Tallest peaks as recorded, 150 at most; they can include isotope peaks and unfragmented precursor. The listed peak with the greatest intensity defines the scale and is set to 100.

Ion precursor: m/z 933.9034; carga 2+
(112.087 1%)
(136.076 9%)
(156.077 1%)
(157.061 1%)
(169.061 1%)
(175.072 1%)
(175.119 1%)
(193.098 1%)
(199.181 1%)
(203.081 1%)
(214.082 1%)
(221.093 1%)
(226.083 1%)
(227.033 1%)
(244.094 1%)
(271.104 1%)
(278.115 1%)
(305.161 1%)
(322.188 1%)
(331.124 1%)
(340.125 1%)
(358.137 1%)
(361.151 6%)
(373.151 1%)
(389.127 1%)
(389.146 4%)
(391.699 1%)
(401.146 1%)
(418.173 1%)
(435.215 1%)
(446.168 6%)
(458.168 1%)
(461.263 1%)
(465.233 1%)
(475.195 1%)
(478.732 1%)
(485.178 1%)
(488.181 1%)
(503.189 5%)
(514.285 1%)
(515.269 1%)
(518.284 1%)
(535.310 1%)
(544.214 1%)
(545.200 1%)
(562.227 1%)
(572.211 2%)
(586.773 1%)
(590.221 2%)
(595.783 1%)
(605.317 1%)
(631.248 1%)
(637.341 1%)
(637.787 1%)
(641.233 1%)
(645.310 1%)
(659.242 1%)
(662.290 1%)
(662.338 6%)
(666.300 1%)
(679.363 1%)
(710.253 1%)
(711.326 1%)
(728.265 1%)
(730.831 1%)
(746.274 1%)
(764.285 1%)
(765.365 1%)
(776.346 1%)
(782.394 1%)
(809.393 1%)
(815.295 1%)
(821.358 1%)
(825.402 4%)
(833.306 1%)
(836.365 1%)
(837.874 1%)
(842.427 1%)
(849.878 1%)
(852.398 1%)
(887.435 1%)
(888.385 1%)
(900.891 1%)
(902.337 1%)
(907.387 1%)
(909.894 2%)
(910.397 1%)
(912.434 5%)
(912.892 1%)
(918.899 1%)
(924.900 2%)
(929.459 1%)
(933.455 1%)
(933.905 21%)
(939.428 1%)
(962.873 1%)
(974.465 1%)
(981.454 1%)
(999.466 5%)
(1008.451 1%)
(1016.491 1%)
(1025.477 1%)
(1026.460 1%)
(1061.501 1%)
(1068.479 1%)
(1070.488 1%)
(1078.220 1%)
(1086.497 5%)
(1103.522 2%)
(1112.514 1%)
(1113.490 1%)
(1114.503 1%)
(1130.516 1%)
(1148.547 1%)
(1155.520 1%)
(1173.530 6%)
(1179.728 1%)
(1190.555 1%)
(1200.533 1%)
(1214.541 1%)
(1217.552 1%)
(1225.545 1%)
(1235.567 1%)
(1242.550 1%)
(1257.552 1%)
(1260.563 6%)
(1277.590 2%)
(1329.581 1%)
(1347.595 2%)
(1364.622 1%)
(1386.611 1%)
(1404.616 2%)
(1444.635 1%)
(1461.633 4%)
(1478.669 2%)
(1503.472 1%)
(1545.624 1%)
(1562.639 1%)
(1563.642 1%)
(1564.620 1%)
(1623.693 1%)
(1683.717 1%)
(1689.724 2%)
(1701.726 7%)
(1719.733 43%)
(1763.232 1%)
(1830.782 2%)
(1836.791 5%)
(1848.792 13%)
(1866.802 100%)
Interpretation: [-17.0265]-QGGYGGSSSSSSYGSGRRF
Certainty: 90%
Mods: cyclisation to pyroglutamate on the N-terminus | Molecular formula: C77H111N25O30 | Error: -0.3 ppm
Ion assignments: 112.09 imm. R-NH3, 136.08 imm. Y, 169.06 b2, 226.08 b3, 278.12 int GGY, 305.16 y2-NH3, 322.19 y2, 361.15 a4, 389.15 b4, 418.17 a5, 446.17 b5, 461.26 y3-NH3, 475.20 a6, 485.18 b6-H2O, 503.19 b6, 518.28 y4-NH3, 535.31 y4, 562.23 a7, 572.21 b7-H2O, 586.77 y11-H2O²⁺, 590.22 b7, 595.78 y11²⁺, 605.32 y5-NH3, 659.24 b8-H2O, 662.34 y6-NH3, 679.36 y6, 711.33 y14²⁺, 730.83 y15-H2O²⁺, 746.27 b9-H2O, 764.29 b9, 825.40 y7-NH3, 833.31 b10-H2O, 842.43 y7, 849.88 y17²⁺, 912.43 y8-NH3, 924.90 prec-H2O²⁺, 929.46 y8, 933.91 prec²⁺, 999.47 y9-NH3, 1016.49 y9, 1086.50 y10-NH3, 1103.52 y10, 1173.53 y11-NH3, 1190.56 y11, 1260.56 y12-NH3, 1277.59 y12, 1347.60 y13-NH3, 1364.62 y13, 1404.62 y14-NH3, 1461.63 y15-NH3, 1478.67 y15, 1545.62 b17, 1683.72 b18-H2O, 1701.73 b18, 1866.80 prec

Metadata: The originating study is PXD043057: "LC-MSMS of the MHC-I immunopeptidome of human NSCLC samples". This sample is of Homo sapiens origin. Recorded for this sample: material: lung tumor tissue; clinical group: non-small cell lung carcinoma; extract: MHC class I immunoprecipitation (W6/32), eluted peptides. Which protease was used? None; the peptides were measured undigested. Mass spectrometer used: orbitrap.